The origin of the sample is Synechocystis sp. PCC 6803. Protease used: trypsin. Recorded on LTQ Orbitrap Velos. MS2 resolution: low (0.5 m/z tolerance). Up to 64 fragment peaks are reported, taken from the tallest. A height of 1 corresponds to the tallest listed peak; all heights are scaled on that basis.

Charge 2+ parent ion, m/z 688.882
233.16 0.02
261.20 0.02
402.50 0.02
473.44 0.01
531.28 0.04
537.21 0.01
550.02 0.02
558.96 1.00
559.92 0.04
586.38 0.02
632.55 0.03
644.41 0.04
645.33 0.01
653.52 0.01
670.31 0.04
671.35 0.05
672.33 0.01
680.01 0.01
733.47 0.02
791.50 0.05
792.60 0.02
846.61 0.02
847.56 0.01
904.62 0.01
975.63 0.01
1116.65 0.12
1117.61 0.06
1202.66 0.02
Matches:
#1 LFPDLFLEQVR (99%)
Modified residues: none
Calculated mass: 1375.7500 Da
Share of listed intensity explained: 83%
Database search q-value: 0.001
Taxon: Synechocystis sp.
Measured neutral mass: 1375.749 Da
Order taken from the database: P3-L5, E8-V10
Ions assigned: y9++ at 558.96 | y9 at 1116.65 | y9 isotope at 1117.61 | y6 at 791.50 | y4 at 531.28 | y5 at 644.41 | y10++ at 632.55 | b6 at 733.47 | b5 at 586.38 | b10 at 1202.66 | b2 at 261.20 | y6 isotope at 792.60 | y5 isotope at 645.33